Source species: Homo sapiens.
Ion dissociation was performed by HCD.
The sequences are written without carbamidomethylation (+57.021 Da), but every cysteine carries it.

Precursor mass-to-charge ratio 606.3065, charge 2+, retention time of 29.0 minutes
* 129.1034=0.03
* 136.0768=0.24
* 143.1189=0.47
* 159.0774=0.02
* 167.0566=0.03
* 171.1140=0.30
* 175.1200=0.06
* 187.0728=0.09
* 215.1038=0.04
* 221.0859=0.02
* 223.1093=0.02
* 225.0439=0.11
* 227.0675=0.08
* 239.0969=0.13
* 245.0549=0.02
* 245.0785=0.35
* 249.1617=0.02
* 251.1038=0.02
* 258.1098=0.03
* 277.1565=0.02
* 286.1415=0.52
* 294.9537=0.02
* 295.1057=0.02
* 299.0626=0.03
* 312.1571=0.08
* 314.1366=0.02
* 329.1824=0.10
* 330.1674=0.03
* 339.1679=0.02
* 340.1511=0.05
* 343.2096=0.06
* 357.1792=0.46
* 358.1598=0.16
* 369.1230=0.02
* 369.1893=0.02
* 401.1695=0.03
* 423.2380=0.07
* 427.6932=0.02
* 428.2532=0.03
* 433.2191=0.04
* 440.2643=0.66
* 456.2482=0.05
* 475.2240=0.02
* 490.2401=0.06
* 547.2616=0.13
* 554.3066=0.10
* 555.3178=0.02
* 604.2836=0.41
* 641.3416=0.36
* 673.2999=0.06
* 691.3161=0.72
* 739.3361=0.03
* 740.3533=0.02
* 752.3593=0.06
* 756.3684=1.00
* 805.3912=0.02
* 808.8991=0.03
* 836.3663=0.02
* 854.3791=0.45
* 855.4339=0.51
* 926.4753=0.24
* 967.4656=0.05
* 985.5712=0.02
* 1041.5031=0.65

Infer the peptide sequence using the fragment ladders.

The precursor at m/z 606.3065 with charge 2+ has a neutral mass of 1210.598 Da.

y-ion ladder, read starting at the C-terminus, from H2O plus a proton (19.018):
y1 175.1200: +156.1022 = R
y3 343.2096: +168.0896 = a gap that could be A + P
y4 440.2643: +97.0547 = P
y5 554.3066: +114.0423 = N
y6 641.3416: +87.0350 = S
y7 756.3684: +115.0268 = D
y8 855.4339: +99.0655 = V
y9 926.4753: +71.0414 = A
y10 1041.5031: +115.0278 = D
Mass difference, last y ion to MH+: 170.10 = a gap that could be A + V, or G + L/I

b series, read from the N-terminus, starting from a proton (1.007):
b2 171.1140: +170.1067 = a gap that could be A + V, or G + L/I
b3 286.1415: +115.0275 = D
b4 357.1792: +71.0377 = A
b5 456.2482: +99.0690 = V

Partial sequence: {170.1067}DAVDSNP{168.0896}R.

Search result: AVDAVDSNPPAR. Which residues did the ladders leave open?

Gap 170.1067 -> AV (170.106)
Gap 168.0896 -> PA (168.090)
The whole peptide comes to 1210.594 Da, against 1210.598 measured.

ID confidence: 0.99
Peak assignments:
| m/z | ion |
|---|---|
| 143.1189 | a2 |
| 159.0774 | int DA-CO |
| 171.1140 | b2 |
| 175.1200 | y1 |
| 187.0728 | int DA |
| 215.1038 | int VD |
| 286.1415 | b3 |
| 329.1824 | a4 |
| 339.1679 | b4-H2O |
| 343.2096 | y3 |
| 357.1792 | b4 |
| 401.1695 | int DAVD |
| 423.2380 | y4-NH3 |
| 428.2532 | a5 |
| 440.2643 | y4 |
| 456.2482 | b5 |
| 554.3066 | y5 |
| 641.3416 | y6 |
| 739.3361 | y7-NH3 |
| 756.3684 | y7 |
| 855.4339 | y8 |
| 926.4753 | y9 |
| 1041.5031 | y10 |